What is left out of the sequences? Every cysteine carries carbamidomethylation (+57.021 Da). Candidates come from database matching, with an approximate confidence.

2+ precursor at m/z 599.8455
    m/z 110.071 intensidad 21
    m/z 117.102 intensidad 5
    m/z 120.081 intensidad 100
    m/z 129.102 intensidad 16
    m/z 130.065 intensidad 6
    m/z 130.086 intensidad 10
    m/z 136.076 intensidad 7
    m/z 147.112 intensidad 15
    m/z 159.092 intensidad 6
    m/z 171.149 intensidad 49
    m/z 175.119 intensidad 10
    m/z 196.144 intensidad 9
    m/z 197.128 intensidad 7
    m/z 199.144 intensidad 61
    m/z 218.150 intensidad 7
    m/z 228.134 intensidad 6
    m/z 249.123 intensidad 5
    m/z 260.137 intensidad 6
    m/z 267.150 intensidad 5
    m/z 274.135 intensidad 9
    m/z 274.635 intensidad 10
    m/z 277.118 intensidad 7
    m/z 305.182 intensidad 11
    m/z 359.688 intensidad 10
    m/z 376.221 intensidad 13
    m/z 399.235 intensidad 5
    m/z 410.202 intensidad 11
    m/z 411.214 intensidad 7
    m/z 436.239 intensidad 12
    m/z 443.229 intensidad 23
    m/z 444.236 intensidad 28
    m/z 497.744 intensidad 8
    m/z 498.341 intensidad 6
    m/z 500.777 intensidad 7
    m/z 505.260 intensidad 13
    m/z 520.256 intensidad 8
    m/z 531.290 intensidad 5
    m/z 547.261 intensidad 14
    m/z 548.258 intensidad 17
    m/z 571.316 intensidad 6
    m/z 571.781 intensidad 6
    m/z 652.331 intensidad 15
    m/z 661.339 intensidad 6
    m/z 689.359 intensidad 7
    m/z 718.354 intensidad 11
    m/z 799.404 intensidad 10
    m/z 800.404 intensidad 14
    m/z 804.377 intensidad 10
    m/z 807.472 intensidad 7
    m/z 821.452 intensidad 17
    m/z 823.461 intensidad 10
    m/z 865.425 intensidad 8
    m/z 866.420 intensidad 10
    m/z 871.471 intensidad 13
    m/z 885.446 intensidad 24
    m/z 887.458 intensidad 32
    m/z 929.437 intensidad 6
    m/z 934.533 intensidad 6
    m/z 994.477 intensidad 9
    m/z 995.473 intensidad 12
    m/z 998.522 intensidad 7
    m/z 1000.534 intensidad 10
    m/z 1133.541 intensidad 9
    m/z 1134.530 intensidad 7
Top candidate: VVLPM(+31.99)ELPIR - 40%; or something else - 60%
Explained peaks: 199.144 b(2)+, 171.149 a(2)+, 887.458 y(7)+, 444.236 y(7)++, 175.119 y(1)+, 500.777 y(8)++, 498.341 y(4)+

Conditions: Organisms in this study: Homo sapiens and Mus musculus. Recorded for this sample: strain: C57BL/6; material: cerebellum; genotype: Sacs knockout; extract: whole tissue lysate (8 M urea); method: Orbitrap Exploris 480. The proteins were cleaved with trypsin. The peptide ions were fragmented by HCD.